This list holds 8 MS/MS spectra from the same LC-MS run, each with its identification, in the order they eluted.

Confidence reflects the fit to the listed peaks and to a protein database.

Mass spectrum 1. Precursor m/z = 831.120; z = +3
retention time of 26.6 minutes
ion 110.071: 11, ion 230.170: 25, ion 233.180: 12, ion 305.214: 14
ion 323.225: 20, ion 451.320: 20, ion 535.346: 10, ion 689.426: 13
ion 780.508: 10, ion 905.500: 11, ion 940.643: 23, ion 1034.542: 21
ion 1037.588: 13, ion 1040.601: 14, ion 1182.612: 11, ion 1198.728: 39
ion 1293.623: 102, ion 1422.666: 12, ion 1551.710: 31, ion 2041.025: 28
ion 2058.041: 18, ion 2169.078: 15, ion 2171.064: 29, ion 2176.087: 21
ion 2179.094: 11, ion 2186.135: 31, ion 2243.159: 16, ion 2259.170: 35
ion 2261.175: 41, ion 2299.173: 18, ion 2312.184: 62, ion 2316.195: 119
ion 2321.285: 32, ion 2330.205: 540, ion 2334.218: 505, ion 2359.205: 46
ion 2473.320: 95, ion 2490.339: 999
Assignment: [TMTpro]-RVESEESGDEEGK[TMTpro]K[TMTpro] [probable, 90%]
Identified fragments: 451.320: y_1, 940.643: y_3, 535.346: y_4++, 1198.728: y_5, 689.426: b_3, 905.500: b_5, 1034.542: b_6, 1293.623: b_9, 1422.666: b_10, 1551.710: b_11, 2041.025: b_13, 305.214: intact tag

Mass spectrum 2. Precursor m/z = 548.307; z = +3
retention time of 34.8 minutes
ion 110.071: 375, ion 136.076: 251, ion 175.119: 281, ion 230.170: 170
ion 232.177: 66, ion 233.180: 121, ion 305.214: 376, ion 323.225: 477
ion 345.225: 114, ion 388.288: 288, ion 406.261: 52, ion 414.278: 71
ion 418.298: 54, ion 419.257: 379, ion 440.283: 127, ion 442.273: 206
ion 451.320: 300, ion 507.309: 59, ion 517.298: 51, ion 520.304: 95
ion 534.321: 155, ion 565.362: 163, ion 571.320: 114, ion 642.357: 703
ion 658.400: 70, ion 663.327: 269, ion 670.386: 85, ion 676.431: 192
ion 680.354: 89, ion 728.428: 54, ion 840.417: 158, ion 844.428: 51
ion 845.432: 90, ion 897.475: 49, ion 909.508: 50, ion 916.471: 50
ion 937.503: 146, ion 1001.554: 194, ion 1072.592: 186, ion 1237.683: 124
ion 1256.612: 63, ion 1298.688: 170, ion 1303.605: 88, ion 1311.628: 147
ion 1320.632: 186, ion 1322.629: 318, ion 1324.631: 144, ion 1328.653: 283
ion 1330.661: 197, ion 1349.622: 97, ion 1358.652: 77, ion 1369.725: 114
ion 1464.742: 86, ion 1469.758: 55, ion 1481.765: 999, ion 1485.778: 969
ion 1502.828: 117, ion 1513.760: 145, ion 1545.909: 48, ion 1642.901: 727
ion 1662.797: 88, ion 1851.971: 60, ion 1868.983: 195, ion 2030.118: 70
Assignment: [TMTpro]-NPPGASSYNK[TMTpro] [probable, 90%]
Identified fragments: 451.320: y_1, 565.362: y_2, 728.428: y_3, 419.257: b_1, 670.386: b_4, 897.475: b_7-H2O, 1642.901: parent, 136.076: imm Y, 305.214: intact tag

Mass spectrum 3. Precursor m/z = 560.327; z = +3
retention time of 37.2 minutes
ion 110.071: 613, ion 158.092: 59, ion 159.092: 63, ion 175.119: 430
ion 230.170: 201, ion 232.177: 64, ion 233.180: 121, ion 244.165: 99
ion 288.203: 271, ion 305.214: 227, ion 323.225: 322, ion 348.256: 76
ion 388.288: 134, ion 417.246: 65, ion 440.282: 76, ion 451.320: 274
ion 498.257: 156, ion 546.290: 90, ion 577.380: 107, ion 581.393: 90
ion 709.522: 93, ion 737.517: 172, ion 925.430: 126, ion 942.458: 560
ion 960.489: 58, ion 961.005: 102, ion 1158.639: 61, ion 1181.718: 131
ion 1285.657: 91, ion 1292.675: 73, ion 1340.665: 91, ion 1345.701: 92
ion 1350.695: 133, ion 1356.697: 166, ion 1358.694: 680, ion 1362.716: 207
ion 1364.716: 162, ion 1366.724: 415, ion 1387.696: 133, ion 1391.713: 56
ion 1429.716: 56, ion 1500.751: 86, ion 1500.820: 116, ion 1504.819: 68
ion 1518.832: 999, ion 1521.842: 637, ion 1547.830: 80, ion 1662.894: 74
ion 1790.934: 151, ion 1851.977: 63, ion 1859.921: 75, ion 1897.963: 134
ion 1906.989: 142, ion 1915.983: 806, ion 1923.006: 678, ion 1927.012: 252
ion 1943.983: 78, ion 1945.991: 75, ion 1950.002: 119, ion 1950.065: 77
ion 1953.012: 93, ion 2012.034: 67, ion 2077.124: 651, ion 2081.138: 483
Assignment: [TMTpro]-K[TMTpro]PFAEHWR [probable, 90%]
Identified fragments: 175.119: y_1, 498.257: y_3, 942.458: y_7, 737.517: b_1, 1181.718: b_5, 158.092: y_1-NH3, 925.430: y_7-NH3, 709.522: a_1, 110.071: imm H, 159.092: imm W, 305.214: intact tag

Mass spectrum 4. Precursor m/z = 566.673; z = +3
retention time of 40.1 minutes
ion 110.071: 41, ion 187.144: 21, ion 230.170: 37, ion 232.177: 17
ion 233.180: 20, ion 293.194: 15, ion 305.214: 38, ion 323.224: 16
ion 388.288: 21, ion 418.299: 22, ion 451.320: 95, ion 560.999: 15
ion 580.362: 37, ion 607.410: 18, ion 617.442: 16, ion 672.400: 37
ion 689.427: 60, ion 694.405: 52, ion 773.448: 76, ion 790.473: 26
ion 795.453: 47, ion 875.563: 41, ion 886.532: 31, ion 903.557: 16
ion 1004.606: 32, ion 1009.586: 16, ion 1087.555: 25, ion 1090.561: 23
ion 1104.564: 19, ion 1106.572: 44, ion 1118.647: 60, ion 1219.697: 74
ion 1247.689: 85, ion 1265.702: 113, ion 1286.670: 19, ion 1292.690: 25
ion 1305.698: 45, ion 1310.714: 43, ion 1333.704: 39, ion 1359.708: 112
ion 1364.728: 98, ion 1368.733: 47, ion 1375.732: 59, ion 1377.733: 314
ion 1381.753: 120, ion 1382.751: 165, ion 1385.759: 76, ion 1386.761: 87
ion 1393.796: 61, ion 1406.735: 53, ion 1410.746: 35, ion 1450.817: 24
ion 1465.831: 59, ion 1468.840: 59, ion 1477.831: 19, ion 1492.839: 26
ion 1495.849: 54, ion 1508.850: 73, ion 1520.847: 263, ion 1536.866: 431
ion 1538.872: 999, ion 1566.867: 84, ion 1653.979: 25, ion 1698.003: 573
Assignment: [TMTpro]-LRDTLTNEK[TMTpro] [probable, 90%]
Identified fragments: 451.320: y_1, 580.362: y_2, 694.405: y_3, 795.453: y_4, 1009.586: y_6, 418.299: b_1, 689.427: b_3, 790.473: b_4, 903.557: b_5, 1004.606: b_6, 1118.647: b_7, 1247.689: b_8, 672.400: b_3-NH3, 773.448: b_4-NH3, 886.532: b_5-NH3, 875.563: a_5, 1219.697: a_8, 560.999: parent-NH3+++, 1698.003: parent, 305.214: intact tag

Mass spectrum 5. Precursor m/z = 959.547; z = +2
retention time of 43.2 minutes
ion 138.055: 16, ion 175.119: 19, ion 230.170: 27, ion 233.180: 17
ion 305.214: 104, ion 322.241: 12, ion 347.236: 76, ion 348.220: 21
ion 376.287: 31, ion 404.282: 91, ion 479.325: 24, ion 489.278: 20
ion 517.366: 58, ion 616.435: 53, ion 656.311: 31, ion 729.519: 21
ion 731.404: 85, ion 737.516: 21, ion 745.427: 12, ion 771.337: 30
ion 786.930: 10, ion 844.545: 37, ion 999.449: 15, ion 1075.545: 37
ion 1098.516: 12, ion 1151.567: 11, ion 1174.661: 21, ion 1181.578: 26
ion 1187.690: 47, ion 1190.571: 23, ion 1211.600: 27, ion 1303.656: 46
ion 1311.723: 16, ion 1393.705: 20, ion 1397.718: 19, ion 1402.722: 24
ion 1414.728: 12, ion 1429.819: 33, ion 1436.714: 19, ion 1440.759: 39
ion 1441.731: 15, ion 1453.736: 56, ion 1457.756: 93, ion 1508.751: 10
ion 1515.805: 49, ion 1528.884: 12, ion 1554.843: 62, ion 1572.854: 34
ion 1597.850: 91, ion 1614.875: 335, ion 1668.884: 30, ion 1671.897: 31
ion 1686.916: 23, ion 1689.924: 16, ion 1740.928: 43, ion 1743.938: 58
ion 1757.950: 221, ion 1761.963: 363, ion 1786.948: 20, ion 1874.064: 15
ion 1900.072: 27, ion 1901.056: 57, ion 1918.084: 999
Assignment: [TMTpro]-K[TMTpro]ATYDIEVNTR [probable, 90%]
Identified fragments: 175.119: y_1, 489.278: y_4, 731.404: y_6, 1181.578: y_10, 737.516: b_1, 1187.690: b_5, 1429.819: b_7, 1528.884: b_8, 1918.084: parent, 305.214: intact tag

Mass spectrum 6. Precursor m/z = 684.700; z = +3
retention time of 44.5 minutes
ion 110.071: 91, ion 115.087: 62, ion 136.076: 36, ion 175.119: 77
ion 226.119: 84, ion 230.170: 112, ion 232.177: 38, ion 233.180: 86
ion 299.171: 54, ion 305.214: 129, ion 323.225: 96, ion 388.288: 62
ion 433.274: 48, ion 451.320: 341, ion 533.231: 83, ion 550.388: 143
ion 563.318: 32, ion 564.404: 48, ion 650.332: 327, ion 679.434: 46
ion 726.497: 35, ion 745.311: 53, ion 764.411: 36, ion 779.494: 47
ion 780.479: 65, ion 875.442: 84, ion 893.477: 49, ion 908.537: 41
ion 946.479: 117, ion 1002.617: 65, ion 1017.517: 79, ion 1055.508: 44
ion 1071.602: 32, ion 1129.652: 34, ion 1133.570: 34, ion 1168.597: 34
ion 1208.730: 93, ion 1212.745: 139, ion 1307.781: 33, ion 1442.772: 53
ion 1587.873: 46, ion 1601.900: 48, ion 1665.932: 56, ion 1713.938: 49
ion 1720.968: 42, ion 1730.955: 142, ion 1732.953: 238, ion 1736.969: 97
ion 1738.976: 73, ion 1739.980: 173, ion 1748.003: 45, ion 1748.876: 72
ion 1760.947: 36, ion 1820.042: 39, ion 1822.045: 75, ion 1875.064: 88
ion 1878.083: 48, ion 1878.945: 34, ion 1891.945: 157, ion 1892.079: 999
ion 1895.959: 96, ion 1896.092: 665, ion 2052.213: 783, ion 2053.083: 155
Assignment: [TMTpro]-DLNDK[TMTpro]LPDNEDR [probable, 90%]
Identified fragments: 175.119: y_1, 533.231: y_4, 745.311: y_6, 1307.781: b_6, 305.214: intact tag

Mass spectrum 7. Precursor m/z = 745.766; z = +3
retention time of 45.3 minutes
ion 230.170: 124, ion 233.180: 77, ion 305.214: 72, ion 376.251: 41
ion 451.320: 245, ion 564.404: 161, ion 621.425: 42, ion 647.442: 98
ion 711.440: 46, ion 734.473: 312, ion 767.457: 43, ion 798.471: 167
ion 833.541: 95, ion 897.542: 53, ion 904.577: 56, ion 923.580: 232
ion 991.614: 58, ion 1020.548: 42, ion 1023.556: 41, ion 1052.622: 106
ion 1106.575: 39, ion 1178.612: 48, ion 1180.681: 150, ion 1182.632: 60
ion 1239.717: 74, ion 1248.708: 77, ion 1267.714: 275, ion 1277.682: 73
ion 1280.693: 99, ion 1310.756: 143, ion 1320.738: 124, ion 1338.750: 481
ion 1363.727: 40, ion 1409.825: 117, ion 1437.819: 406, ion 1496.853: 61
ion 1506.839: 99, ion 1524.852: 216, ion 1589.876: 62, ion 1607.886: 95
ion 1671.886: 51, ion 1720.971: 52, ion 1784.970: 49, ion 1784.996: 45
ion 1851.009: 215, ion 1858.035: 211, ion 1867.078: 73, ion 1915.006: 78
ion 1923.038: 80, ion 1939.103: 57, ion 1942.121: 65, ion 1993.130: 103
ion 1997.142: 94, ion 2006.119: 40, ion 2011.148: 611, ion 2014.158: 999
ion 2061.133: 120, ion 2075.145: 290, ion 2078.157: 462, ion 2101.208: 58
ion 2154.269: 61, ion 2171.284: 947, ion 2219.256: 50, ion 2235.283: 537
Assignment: [TMTpro]-AK[TMTpro]DEQSAVSM[Oxidation]LK[TMTpro] [confident, 99%]
Identified fragments: 451.320: y_1, 564.404: y_2, 711.440: y_3, 798.471: y_4, 897.542: y_5, 376.251: b_1, 923.580: b_3, 1052.622: b_4, 1180.681: b_5, 1267.714: b_6, 1338.750: b_7, 1437.819: b_8, 1524.852: b_9, 1671.886: b_10, 1784.970: b_11, 647.442: y_3-CH4SO, 734.473: y_4-CH4SO, 833.541: y_5-CH4SO, 904.577: y_6-CH4SO, 991.614: y_7-CH4SO, 1248.708: y_9-CH4SO, 1320.738: b_7-H2O, 1506.839: b_9-H2O, 1607.886: b_10-CH4SO, 1720.971: b_11-CH4SO, 1239.717: a_6, 1310.756: a_7, 1409.825: a_8, 1496.853: a_9, 2235.283: parent, 305.214: intact tag

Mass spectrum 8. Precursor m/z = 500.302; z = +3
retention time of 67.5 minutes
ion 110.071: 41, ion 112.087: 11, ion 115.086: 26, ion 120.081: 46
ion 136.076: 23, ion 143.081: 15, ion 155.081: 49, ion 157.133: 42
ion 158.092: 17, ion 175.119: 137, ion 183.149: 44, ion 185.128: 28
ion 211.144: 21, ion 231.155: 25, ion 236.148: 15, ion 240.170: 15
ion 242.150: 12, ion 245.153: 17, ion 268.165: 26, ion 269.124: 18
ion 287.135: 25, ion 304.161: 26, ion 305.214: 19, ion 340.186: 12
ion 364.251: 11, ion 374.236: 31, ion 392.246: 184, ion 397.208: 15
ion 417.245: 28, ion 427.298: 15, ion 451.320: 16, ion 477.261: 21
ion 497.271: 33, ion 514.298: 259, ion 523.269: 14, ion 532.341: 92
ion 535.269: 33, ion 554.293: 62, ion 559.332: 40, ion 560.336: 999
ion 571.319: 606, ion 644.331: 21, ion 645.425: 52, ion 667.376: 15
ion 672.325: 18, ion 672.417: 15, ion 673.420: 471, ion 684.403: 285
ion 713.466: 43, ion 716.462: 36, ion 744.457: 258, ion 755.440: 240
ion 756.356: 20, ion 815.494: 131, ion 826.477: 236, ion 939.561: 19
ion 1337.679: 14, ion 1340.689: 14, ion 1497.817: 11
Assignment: [TMTpro]-SPAIAALGPIER [confident, 99%]
Identified fragments: 175.119: y_1, 304.161: y_2, 417.245: y_3, 514.298: y_4, 571.319: y_5, 684.403: y_6, 755.440: y_7, 826.477: y_8, 939.561: y_9, 392.246: b_1, 560.336: b_3, 673.420: b_4, 744.457: b_5, 815.494: b_6, 158.092: y_1-NH3, 287.135: y_2-NH3, 497.271: y_4-NH3, 554.293: y_5-NH3, 667.376: y_6-NH3, 364.251: a_1, 532.341: a_3, 645.425: a_4, 716.462: a_5, 115.086: int AA-CO, 143.081: int AA, 155.081: int GP, 157.133: int AI-CO, 183.149: int PI-CO, 185.128: int AI, 211.144: int PI, 242.150: int ALG, 268.165: int LGP, 340.186: int PIE, 397.208: int GPIE, 112.087: imm R-NH3, 305.214: intact tag

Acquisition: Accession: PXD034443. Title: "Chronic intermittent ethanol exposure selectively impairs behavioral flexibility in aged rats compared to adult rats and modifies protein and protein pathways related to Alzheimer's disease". The analysed material came from Rattus norvegicus. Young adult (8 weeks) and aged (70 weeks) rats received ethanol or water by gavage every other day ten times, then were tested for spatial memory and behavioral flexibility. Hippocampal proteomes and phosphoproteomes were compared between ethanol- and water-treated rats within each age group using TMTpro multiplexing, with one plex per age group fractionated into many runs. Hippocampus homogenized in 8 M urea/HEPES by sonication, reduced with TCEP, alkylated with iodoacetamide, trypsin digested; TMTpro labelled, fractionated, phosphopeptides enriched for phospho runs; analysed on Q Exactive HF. Sample details: material: hippocampus; time: aged (70 weeks old at start); tmt mix: ethanol gavage and water gavage rats; fraction: 17. The digesting enzyme was trypsin. Instrument: Q Exactive HF.